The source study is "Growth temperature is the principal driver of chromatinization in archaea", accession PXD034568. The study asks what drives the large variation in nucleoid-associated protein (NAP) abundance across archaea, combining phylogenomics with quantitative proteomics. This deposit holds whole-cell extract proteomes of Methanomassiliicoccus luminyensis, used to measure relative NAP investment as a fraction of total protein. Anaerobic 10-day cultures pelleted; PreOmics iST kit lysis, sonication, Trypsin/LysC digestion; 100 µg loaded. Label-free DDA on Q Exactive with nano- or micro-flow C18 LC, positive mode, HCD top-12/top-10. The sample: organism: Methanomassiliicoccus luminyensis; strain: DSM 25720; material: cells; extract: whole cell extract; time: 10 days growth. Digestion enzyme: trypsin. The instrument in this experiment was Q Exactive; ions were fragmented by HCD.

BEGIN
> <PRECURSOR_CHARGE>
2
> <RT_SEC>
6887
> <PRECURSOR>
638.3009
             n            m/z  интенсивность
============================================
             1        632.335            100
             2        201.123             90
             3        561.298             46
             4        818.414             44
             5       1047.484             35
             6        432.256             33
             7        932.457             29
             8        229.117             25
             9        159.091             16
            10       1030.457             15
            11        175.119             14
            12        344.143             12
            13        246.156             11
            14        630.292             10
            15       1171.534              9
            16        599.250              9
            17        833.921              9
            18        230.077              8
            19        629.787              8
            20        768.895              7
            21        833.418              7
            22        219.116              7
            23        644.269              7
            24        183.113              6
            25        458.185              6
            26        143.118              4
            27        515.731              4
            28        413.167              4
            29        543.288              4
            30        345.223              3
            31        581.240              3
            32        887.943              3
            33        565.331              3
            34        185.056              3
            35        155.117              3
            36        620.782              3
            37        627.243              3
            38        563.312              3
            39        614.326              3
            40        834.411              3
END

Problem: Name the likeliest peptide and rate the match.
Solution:
#1 DLDNWAESVAR	0.99

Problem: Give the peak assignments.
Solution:
159.09  immonium W
175.12  y1
201.12  a2
229.12  b2
230.08  int DN
246.16  y2
344.14  b3
345.22  y3
432.26  y4
458.19  b4
515.73  y9-NH3++
543.29  y5-H2O
561.30  y5
614.33  y6-H2O
627.24  b5-NH3
629.79  precursor-NH3++
630.29  precursor-NH3++ isotope
632.34  y6
644.27  b5
818.41  y7
932.46  y8
1030.46  b9
1047.48  y9

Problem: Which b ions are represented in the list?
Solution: b2, b3, b4, b5 and b9.